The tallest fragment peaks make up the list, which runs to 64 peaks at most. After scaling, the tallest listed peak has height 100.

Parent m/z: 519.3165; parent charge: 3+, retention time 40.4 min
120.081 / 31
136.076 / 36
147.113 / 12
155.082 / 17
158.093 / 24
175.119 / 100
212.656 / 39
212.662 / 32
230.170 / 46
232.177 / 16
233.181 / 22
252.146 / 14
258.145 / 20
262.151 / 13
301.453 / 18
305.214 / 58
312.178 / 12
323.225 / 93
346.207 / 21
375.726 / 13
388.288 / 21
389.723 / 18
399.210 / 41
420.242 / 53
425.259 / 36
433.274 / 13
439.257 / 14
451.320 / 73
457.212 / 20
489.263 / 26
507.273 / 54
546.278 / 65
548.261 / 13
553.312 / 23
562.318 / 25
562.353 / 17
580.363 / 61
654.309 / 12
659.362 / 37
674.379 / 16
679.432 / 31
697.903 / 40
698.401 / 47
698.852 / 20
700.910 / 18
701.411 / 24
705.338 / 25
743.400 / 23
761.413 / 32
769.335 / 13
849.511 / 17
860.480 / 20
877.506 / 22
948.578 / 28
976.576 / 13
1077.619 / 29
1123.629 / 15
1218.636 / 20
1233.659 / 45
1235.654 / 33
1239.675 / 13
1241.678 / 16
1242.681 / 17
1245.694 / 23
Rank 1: (+304.21)-RTESVVEK(+304.21)
Certainty: 99%
Molecular formula: C55[13C]14H120N14[15N]4O21; Explained intensity: 27%; Cleavages seen: 5 of 7; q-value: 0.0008; Observed mass: 1554.928 Da; Order not fixed by the main ion series: R1-E3
Ion assignments:
451.320	y1
580.363	y2
305.214	intact tag
761.413	b4-NH3
679.432	y3
1077.619	y7-H2O
948.578	a6
553.312	b7^2
877.506	b5
346.207	b3^2
860.480	b5-NH3
389.723	b4^2
562.353	y2-H2O
849.511	a5
674.379	b3-NH3
439.257	b5^2
976.576	b6
433.274	y5^2

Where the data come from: Source species: Mus musculus. Sample details: run type: fraction series; material: leukemia cells from xenograft; health: CRLF2-rearranged Ph-like B-cell acute lymphoblastic leukemia; treatment: ruxolitinib in vivo; extract: TiO2 phosphopeptide enrichment; mixed channels: ruxolitinib 0, 3, 7, 28, 56 days in two xenograft models; fraction: 18. Enzyme: trypsin. MS/MS on Q Exactive HF, fragmentation by HCD.